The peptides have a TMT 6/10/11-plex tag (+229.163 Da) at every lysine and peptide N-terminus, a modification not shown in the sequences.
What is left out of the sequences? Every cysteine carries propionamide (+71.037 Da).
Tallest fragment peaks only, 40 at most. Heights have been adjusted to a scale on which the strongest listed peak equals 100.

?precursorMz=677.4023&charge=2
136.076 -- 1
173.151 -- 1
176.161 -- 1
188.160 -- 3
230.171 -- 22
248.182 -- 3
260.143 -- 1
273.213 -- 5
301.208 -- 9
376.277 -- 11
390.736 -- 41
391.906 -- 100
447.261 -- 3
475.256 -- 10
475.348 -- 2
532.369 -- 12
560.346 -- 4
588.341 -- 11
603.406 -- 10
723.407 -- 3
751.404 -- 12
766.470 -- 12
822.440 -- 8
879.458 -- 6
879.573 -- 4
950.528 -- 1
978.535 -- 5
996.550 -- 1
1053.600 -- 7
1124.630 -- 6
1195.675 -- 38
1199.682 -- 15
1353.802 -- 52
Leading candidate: ACLYAGVK, 99%
Theoretical neutral mass: 1352.7892 Da
Precursor error: +0.6 ppm
Explained intensity: 49%
Neutral mass: 1352.790 Da
Stretches of unproven order: none
Identified fragments:
136.076 -- 1 = imm(Y)
173.151 -- 1 = unknown
176.161 -- 1 = unknown
188.160 -- 3 = unknown
230.171 -- 22 = intact tag
248.182 -- 3 = unknown
260.143 -- 1 = unknown
273.213 -- 5 = a1
301.208 -- 9 = b1
376.277 -- 11 = y1
390.736 -- 41 = unknown
391.906 -- 100 = unknown
447.261 -- 3 = a2
475.256 -- 10 = b2
475.348 -- 2 = y2
532.369 -- 12 = y3
560.346 -- 4 = a3
588.341 -- 11 = b3
603.406 -- 10 = y4
723.407 -- 3 = a4
751.404 -- 12 = b4
766.470 -- 12 = y5
822.440 -- 8 = b5
879.458 -- 6 = b6
879.573 -- 4 = unknown
950.528 -- 1 = unknown
978.535 -- 5 = b7
996.550 -- 1 = unknown
1053.600 -- 7 = y7
1124.630 -- 6 = unknown
1195.675 -- 38 = unknown
1199.682 -- 15 = unknown
1353.802 -- 52 = prec

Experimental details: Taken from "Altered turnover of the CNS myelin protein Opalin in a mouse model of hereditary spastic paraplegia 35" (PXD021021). The sample material stems from Mus musculus. Sample details: material: brain myelin; mixed conditions: wild type and FA2H knockout at 6, 13 and 17 months. Cleaved with trypsin. Spectrometer: LTQ Orbitrap Velos. Processing: isotope clusters collapsed and converted to charge 1; other peaks left as measured.